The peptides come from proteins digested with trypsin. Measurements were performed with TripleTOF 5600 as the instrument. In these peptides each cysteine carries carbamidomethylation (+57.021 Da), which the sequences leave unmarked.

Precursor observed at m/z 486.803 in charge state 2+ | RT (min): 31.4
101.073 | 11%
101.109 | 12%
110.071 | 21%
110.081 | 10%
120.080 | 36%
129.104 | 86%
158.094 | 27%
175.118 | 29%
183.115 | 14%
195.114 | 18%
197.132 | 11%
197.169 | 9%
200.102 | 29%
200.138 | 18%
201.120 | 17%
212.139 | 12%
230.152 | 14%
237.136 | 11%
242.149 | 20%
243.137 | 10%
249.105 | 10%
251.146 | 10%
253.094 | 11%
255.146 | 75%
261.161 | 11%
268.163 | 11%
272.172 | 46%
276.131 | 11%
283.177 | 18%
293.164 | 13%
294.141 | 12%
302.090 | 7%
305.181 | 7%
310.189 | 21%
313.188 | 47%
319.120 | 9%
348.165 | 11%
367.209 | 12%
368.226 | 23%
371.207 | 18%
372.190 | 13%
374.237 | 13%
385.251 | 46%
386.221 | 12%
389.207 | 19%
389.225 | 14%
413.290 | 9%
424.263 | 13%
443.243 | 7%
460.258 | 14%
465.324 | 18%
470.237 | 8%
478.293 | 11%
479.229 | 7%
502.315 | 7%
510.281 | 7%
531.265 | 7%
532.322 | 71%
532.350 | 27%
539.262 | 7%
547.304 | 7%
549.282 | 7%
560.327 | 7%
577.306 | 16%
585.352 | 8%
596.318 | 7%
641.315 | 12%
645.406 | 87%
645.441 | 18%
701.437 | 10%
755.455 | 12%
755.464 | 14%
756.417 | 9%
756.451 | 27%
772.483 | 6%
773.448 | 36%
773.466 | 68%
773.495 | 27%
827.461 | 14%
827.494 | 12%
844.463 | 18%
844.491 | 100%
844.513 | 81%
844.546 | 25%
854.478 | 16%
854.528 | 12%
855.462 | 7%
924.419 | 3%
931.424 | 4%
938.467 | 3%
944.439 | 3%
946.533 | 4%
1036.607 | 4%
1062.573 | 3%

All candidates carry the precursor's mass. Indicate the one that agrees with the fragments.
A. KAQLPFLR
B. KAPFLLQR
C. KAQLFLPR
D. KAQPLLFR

Best fit: C
Matched ions (b and y): 6 for A, 4 for B, 9 for C and 5 for D.

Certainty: very high, 99%
Peak labels:
* 120.08 = F immonium
* 158.09 = y1-NH3
* 175.12 = y1
* 183.12 = b2-NH3
* 200.10 = internal AQ
* 200.14 = b2
* 212.14 = b4-H2O^2
* 242.15 = internal QL
* 255.15 = y2-NH3
* 261.16 = internal LF
* 272.17 = y2
* 310.19 = b3-H2O
* 313.19 = internal AQL
* 368.23 = y3-NH3
* 385.25 = y3
* 424.26 = b4-NH3
* 478.29 = precursor-NH3^2
* 532.32 = y4
* 645.41 = y5
* 701.44 = b6
* 756.45 = y6-NH3
* 773.47 = y6
* 827.46 = y7-NH3
* 844.51 = y7